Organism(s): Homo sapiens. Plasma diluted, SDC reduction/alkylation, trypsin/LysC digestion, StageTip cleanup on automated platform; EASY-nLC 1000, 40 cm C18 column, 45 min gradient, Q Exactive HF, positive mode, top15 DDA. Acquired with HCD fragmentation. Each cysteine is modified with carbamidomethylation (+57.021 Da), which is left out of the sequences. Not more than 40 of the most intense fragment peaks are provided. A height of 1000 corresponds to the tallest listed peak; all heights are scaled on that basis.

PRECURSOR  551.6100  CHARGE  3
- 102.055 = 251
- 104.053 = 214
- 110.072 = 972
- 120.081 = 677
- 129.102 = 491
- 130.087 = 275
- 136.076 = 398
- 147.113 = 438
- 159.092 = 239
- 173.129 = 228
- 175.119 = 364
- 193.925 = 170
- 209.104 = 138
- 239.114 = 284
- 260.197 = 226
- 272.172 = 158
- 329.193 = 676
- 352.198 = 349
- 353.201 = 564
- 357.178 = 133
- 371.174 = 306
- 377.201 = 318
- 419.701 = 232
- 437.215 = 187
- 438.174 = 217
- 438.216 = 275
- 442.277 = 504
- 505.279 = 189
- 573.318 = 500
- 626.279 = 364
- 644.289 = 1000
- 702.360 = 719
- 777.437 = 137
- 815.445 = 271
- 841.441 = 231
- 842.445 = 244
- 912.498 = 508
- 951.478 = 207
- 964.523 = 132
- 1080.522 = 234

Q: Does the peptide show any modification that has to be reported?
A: The answer is no.

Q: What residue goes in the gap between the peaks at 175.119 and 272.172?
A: The gap is 97.053, which matches proline (P), residue mass 97.053.

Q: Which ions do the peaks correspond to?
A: y1 (175.119) | y2 (272.172) | y3 (329.193) | y4 (442.277) | y5 (573.318) | y6 (702.360) | y7 (815.445) | y8 (912.498) | y9^2 (505.279) | b6 (644.289) | b7^2 (371.174) | b8^2 (419.701) | b9 (951.478) | b10 (1080.522) | b6-H2O (626.279) | E immonium (102.055) | M immonium (104.053)

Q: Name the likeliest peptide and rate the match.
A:
- KPSEDSPPLEMLGPR (prob. 90%)

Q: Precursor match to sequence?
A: -9.5 ppm, based on a calculated m/z of 551.6153.

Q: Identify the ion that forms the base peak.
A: Assignment for m/z 644.289: b6, i.e. the first 6 residues (KPSEDS), charge 1+.

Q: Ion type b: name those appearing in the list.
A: b6, b7, b8, b9 and b10.